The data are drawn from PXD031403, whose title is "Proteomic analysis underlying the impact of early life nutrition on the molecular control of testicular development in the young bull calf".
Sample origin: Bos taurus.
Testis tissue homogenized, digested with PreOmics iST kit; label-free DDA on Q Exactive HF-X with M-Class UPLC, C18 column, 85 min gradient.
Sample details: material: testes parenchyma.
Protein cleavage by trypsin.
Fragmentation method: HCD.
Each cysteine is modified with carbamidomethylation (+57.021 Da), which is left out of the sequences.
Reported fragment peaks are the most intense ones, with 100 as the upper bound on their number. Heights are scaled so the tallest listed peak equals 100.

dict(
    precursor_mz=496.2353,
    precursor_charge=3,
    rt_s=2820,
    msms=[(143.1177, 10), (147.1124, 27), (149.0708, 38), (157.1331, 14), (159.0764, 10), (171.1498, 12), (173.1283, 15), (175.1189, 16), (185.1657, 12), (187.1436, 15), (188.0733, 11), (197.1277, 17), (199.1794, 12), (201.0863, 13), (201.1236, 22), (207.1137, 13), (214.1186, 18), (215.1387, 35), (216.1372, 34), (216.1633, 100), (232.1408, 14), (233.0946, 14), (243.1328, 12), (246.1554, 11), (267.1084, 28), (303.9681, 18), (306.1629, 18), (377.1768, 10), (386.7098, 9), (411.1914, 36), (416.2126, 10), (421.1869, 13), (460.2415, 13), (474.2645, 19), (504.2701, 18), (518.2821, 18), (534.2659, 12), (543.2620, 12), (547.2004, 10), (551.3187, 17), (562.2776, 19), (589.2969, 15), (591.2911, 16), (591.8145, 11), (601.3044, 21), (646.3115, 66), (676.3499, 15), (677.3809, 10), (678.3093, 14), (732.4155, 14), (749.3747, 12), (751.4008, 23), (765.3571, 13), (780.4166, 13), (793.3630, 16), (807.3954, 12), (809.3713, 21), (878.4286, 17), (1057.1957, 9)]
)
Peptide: HEPGLGSYGDELGR
Confidence in the match: secure
Other contenders: nothing close
Modified residues: none
Precursor error: -0.5 ppm
Bonds covered: 11 of 13
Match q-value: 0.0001
Protein match: Hypermethylated in cancer 1 protein (HIC1, F1ML16)
Residues: 469-482
Species: Bos taurus
Neutral mass: 1485.684 Da
Order taken from the database: H1-E2, E11-L12
Annotated peaks: 175.12: y1, 232.14: y2, 267.11: b2, 421.19: b4, 474.26: y4, 534.27: b5, 562.28: y11^2, 589.30: y5, 591.29: b6, 646.31: y6, 678.31: b7, 809.37: y7